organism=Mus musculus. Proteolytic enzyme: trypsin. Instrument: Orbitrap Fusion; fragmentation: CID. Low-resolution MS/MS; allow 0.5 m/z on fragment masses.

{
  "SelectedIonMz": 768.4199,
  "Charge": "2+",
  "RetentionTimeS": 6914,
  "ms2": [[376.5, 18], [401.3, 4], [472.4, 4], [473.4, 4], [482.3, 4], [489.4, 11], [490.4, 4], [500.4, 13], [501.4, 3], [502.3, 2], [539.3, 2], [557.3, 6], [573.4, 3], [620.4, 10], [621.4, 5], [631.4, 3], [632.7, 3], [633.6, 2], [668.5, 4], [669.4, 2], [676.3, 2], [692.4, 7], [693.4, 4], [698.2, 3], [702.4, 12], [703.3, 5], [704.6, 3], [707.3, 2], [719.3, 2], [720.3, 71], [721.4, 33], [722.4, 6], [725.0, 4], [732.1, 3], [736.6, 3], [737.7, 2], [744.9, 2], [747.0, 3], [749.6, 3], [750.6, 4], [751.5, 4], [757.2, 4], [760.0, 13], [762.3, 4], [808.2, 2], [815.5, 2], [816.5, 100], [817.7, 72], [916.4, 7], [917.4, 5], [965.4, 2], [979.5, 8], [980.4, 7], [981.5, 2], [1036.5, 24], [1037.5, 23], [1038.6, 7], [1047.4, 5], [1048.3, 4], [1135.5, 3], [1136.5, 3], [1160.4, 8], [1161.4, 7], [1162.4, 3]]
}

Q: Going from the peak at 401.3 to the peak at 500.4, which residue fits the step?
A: The residue matching the gap of 99.1 is valine (V), residue mass 99.1.

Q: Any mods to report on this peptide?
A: Yes, modified as follows: a TMT 6/10/11-plex tag on K12.

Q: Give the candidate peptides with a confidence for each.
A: AAEEVGYPVMIK(tmt), very high

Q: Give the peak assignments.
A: 376.5 [y1+], 489.4 [y2+], 620.4 [y3+], 719.3 [y4+], 816.5 [y5+], 979.5 [y6+], 1036.5 [y7+], 401.3 [b4+], 500.4 [b5+], 557.3 [b6+], 720.3 [b7+], 916.4 [b9+], 1047.4 [b10+], 482.3 [b5-H2O+], 539.3 [b6-H2O+], 702.4 [b7-H2O+ or y4-NH3+], 501.4 [b5+ isotope], 721.4 [b7+ isotope], 917.4 [b9+ isotope], 1048.3 [b10+ isotope]

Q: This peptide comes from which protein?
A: Acetyl-CoA carboxylase 1 (Acaca, Q5SWU9), residues 299 to 310.

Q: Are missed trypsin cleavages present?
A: No missed sites.

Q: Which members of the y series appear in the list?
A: y1, y2, y3, y4, y5, y6 and y7.

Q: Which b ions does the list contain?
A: b4, b5, b6, b7, b9 and b10.